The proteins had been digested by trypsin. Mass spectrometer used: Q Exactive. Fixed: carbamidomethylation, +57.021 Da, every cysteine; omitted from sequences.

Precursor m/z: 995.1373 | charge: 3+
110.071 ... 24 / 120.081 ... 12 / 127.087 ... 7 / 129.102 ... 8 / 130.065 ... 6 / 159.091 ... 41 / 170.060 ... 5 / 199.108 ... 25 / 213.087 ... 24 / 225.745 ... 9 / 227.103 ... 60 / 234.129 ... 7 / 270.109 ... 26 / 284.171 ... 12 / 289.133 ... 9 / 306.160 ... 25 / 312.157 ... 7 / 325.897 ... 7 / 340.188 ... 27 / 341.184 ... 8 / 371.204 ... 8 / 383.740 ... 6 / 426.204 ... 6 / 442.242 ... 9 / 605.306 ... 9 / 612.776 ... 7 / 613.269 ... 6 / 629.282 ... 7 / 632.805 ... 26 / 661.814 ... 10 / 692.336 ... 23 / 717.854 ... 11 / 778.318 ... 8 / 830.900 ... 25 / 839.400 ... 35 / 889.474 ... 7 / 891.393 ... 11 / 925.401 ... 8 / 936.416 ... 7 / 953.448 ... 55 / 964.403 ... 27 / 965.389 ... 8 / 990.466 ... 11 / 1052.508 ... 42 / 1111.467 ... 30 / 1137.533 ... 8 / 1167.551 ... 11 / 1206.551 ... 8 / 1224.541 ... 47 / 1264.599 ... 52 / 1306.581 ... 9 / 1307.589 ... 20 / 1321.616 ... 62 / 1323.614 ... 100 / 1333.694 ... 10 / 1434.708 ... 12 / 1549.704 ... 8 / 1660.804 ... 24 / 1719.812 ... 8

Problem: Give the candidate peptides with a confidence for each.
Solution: WFDTNYHFIVPELGPDVNFSYASHK
Confidence: almost certain, 99%

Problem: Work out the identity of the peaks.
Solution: 1323.614 b10 | 1321.616 y12 | 227.103 internal-PE | 953.448 y8 | 1264.599 y11 | 1224.541 b9 | 1052.508 y9 | 159.091 W immonium | 839.400 y7 | 1111.467 b8 | 340.188 internal-PEL | 964.403 b7 | 632.805 y11 2+ | 270.109 internal-GPD | 199.108 internal-PE-CO | 830.900 y15 2+ | 306.160 a2 | 213.087 internal-PD | 110.071 H immonium | 1660.804 y15 | 692.336 y6 | 120.081 F immonium | 284.171 y2 | 1434.708 y13 | 1167.551 y10 | 717.854 y13 2+ | 1306.581 b10-NH3 | 605.306 y5 | 442.242 y4 | 1206.551 b9-H2O | 371.204 y3 | 1137.533 b19-H2O 2+ | 1719.812 b14 | 1549.704 b12 | 129.102 y1-H2O | 936.416 y8-NH3 | 612.776 b9 2+ | 312.157 internal-PDV

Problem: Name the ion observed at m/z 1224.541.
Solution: At m/z 1224.541 the ion is b9, which denotes the first 9 residues (WFDTNYHFI), charge 1+.